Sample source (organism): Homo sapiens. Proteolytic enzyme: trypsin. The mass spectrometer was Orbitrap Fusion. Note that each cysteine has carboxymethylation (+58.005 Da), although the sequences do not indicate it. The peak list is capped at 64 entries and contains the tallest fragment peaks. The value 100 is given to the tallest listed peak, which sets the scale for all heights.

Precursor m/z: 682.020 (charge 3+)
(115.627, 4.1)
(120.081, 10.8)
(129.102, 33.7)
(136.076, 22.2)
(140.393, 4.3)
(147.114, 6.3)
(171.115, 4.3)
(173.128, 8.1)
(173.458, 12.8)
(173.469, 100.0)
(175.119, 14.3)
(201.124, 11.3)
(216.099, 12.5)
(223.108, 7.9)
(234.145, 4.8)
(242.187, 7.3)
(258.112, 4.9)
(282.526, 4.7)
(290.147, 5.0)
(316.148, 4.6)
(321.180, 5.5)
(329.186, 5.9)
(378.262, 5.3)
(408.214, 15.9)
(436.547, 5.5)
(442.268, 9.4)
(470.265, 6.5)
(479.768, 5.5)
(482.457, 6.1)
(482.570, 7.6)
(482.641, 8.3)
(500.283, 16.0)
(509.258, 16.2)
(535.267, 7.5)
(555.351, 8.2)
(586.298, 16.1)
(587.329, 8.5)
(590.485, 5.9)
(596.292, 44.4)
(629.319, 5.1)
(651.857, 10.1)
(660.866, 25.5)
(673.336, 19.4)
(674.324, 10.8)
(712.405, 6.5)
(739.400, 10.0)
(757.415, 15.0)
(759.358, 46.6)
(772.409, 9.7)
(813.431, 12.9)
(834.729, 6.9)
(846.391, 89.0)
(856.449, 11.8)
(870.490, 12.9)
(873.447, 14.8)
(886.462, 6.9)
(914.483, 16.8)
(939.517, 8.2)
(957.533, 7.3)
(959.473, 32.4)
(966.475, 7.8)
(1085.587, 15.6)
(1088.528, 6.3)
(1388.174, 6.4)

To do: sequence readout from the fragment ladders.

The uncharged mass of the precursor at m/z 682.020 (3+) is 2043.038 Da.

y ions in order from the C-terminus, measured from water plus a proton (19.018):
y1 147.114: +128.096 = K
y2 234.145: +87.031 = S
y3 321.180: +87.035 = S
y4 408.214: +87.034 = S
y5 509.258: +101.044 = T
y6 596.292: +87.034 = S
y7 759.358: +163.066 = Y
y8 846.391: +87.033 = S
y9 959.473: +113.082 = L/I
Gap between the last y ion and the whole peptide (MH+): 1084.57 = an open gap

b ladder, read from the N-terminal end, beginning with a proton (1.007):
b2 242.187: +241.180 = a gap that fits K + L/I (order open)
b4 442.268: +200.081 = a gap that fits A + E (order open)
b5 555.351: +113.083 = L/I
b7 757.415: +202.064 = a gap that fits A + M, or D + S (order open)
b8 870.490: +113.075 = L/I
b9 957.533: +87.043 = S
b10 1085.587: +128.054 = Q

Partial sequence: [241.180][200.081]L[202.064]LSQLSYSTSSSK. I and L are not distinguished.

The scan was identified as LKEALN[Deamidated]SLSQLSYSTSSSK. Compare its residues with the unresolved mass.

Gap 241.180 -> LK (241.179)
Gap 200.081 -> EA (200.080)
Gap 202.064 -> N[Deamidated]S (202.059)
The whole peptide comes to 2043.037 Da, against 2043.038 measured.

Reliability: fairly confident, 95%
Interpreted peaks: 147.114 (y1), 234.145 (y2), 321.180 (y3), 408.214 (y4), 509.258 (y5), 596.292 (y6), 759.358 (y7), 846.391 (y8), 959.473 (y9), 242.187 (b2), 442.268 (b4), 555.351 (b5), 757.415 (b7), 870.490 (b8), 957.533 (b9), 1085.587 (b10), 129.102 (y1-H2O), 535.267 (y10-H2O^2), 739.400 (b7-H2O), 939.517 (b9-H2O), 470.265 (b9-H2O^2), 173.128 (internal SL-CO), 201.124 (internal SL), 216.099 (internal SQ), 329.186 (internal KEA), 136.076 (imm Y)